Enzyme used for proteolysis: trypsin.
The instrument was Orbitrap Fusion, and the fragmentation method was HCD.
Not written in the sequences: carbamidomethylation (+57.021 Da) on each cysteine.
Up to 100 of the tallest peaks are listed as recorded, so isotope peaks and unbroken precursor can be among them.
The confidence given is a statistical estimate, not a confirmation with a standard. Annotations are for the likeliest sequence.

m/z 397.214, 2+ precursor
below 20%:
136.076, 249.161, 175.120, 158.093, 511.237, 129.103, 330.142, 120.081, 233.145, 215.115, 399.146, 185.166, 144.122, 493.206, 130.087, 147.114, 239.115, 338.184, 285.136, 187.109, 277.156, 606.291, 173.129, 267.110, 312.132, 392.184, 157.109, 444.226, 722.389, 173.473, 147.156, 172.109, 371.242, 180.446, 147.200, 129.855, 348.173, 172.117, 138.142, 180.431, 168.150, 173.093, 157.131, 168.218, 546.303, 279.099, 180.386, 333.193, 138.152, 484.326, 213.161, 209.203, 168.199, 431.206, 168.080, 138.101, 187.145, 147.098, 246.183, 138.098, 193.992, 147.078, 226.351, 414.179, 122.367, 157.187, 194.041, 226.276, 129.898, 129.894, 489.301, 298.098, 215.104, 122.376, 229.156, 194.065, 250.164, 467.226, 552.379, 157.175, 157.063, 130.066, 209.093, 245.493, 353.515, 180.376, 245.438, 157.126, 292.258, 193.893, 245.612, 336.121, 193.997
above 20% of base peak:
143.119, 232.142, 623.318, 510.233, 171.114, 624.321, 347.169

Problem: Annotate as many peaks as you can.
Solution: y1 175.120; y2 232.142; y3 347.169; y4 510.233; y5 623.318; y6 722.389; b2 171.114; y1-H2O 157.109; y1-NH3 158.093; y2-NH3 215.115; y3-NH3 330.142; y4-NH3 493.206; y5-NH3 606.291; a2 143.119; int(VL-CO) 185.166; int(VL) 213.161; int(LY-CO) 249.161; int(LY) 277.156; int(YD) 279.099; int(YDG) 336.121; int(LYD) 392.184; imm(Y) 136.076; a2 M+1 144.122; b2 M+1 172.117; y2 M+1 233.145; int(LY-CO) M+1 250.164; y3 M+1 348.173; y4 M+1 511.237; y5 M+1 624.321

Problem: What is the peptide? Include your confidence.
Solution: AVLYDGR (prob. 0.99)

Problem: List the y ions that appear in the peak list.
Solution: y1, y2, y3, y4, y5 and y6.

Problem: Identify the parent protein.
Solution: DNA-directed RNA polymerase subunit beta (rpoB, Q1Q128, Kuenenia stuttgartiensis), residues 1091 to 1097.

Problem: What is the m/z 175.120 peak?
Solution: Peak at m/z 175.120, assigned y1: the last residue (R), charge 1+.

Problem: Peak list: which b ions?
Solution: b2.